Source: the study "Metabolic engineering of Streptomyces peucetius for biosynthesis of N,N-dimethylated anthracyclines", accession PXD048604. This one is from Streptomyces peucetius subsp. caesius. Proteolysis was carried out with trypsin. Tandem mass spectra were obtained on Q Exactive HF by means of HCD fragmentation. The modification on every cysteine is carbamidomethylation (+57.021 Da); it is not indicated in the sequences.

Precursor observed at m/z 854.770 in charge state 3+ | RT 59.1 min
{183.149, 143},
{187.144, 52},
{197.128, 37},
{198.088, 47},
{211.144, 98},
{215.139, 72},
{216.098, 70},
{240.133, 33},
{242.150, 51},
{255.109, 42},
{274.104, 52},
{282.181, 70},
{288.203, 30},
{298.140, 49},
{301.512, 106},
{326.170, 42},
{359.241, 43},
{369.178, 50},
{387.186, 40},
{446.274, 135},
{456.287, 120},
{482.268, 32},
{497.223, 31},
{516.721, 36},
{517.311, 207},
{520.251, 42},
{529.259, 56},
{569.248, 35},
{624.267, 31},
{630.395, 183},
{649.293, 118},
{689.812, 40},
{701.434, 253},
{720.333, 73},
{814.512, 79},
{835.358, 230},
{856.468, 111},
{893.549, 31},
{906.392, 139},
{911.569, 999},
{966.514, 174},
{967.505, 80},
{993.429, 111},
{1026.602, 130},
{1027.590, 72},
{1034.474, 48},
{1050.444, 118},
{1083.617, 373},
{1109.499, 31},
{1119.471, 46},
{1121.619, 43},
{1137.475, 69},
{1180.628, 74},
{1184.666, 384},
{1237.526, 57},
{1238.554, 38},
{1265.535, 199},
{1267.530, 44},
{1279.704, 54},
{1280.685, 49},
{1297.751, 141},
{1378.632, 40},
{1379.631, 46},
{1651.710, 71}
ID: SREFEADASGSQLTGDPLALASALR (confidence 0.99)
Molecular formula: C108H176N32O40
Cleavages seen: 20 of 24
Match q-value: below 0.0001
Order not shown by the fragments: S1-F4, L24-R25
Interpreted peaks: {"183.149": "internal-PL-28", "187.144": "internal-LT-28", "197.128": "internal-LT-18", "198.088": "internal-SQ-18", "211.144": "internal-PL", "215.139": "internal-LT", "216.098": "internal-SQ", "242.150": "internal-QL", "274.104": "internal-DAS", "282.181": "internal-PLA", "288.203": "y2", "326.170": "internal-DPL", "359.241": "y3", "387.186": "internal-LTGD", "446.274": "y4", "456.287": "y9^2", "497.223": "b9^2", "516.721": "b10-18^2", "517.311": "y5", "520.251": "b4", "569.248": "b11^2", "624.267": "b12-18^2", "630.395": "y6", "649.293": "b5", "689.812": "b13^2", "701.434": "y7", "720.333": "b6", "814.512": "y8", "835.358": "b7", "893.549": "y9-18", "906.392": "b8", "911.569": "y9", "993.429": "b9", "1026.602": "y10", "1050.444": "b10", "1083.617": "y11", "1119.471": "b11-18", "1137.475": "b11", "1184.666": "y12", "1265.535": "b12", "1297.751": "y13", "1378.632": "b13", "1379.631": "b13 13C", "1651.710": "b16"}